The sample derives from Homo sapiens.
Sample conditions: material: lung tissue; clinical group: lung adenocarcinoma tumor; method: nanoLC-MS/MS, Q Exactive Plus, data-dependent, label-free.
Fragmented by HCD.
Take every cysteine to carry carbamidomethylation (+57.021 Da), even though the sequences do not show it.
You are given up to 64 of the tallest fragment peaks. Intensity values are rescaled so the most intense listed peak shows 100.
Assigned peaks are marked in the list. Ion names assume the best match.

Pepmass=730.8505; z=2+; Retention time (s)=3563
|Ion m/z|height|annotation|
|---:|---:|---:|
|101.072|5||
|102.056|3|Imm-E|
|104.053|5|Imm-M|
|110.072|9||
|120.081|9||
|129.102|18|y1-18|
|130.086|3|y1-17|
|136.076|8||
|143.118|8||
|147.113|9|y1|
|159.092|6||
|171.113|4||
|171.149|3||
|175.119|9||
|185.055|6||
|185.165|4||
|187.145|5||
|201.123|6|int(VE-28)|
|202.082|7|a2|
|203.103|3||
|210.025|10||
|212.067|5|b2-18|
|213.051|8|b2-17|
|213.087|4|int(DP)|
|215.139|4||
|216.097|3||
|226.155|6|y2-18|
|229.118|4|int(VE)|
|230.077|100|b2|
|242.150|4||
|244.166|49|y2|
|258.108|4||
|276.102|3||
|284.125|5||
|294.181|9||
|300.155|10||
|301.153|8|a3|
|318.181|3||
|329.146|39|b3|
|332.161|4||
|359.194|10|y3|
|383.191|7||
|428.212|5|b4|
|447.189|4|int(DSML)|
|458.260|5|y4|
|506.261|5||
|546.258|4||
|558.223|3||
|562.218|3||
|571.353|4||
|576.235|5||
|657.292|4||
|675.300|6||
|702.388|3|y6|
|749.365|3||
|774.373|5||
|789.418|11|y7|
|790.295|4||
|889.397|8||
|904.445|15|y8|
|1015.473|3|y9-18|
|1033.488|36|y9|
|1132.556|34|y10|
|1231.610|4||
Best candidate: DNVVEDSMLVDPK (confidence 0.99)
Mods: none; Chemical formula: C61H101N15O24S; Precursor error: -0.0 ppm; Share of listed intensity explained: 66%; Source protein: Vigilin (HDLBP, Q00341); Taxon: Homo sapiens; Observed mass: 1459.686 Da